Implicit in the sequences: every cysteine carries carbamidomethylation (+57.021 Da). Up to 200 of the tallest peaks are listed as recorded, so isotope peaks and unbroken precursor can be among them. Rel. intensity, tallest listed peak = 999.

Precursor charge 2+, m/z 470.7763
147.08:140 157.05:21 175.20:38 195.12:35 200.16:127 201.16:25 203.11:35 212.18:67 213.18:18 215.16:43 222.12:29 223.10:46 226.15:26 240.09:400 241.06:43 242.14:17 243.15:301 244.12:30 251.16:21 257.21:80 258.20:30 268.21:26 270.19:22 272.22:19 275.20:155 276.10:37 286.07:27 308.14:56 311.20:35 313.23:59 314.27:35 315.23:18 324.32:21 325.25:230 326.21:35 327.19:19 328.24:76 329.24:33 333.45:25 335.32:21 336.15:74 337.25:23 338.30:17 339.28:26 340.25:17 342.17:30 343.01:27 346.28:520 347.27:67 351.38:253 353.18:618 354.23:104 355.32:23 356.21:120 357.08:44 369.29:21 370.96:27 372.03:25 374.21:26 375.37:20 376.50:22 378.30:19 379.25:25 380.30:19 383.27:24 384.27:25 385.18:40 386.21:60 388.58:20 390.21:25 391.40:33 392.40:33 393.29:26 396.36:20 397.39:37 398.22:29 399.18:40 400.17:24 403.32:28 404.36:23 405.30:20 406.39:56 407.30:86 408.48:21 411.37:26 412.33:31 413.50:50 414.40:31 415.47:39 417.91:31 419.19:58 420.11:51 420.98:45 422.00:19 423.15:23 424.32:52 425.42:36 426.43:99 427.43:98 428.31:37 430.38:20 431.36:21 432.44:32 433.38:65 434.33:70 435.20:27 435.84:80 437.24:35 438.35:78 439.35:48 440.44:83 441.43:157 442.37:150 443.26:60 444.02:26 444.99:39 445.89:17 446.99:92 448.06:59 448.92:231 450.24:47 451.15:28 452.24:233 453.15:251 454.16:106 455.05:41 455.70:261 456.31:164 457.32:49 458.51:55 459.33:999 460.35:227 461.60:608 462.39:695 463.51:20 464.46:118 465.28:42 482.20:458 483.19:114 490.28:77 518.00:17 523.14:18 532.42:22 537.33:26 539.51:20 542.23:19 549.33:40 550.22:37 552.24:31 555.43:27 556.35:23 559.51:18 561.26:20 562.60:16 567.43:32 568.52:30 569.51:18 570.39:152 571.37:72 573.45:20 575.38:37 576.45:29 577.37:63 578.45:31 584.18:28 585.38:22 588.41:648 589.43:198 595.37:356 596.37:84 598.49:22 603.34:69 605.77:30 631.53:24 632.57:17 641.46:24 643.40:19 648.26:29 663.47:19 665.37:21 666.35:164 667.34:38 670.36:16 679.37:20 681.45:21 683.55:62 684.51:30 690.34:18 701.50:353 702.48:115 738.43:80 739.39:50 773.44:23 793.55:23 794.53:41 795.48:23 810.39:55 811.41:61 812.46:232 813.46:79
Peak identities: 147.08 [y1]; 222.12 [b2-18]; 223.10 [b2-17]; 240.09 [b2]; 275.20 [y2]; 325.25 [a3]; 336.15 [b3-17]; 346.28 [y3]; 351.38 [y6^2]; 353.18 [b3]; 354.23 [b3+i]; 459.33 [y4]; 460.35 [y4+i]; 461.60 [precursor-18^2]; 482.20 [b4]; 483.19 [b4+i]; 570.39 [y5-18]; 588.41 [y5]; 589.43 [y5+i]; 595.37 [b5]; 596.37 [b5+i]; 666.35 [b6]; 667.34 [b6+i]; 701.50 [y6]; 702.48 [y6+i]; 812.46 [y7-17]; 813.46 [y7-17+i]
Proposed peptide: [-17.0265]-QQLELAKK - almost certain, 99%
Chemical formula: C42H73N11O13
Theoretical neutral mass: 939.5389 Da
Mass error: -0.9 ppm
Intensity explained: 46%
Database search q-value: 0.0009
Precursor neutral mass: 939.538 Da
Stretches of unproven order: Q1-Q2

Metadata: Experimental condition: run type: standard; material: synthetic tryptic peptide pool. MS/MS on Orbitrap Fusion ETD, fragmentation by CID. Low-resolution MS/MS; allow 0.5 m/z on fragment masses. Material: synthetic peptides.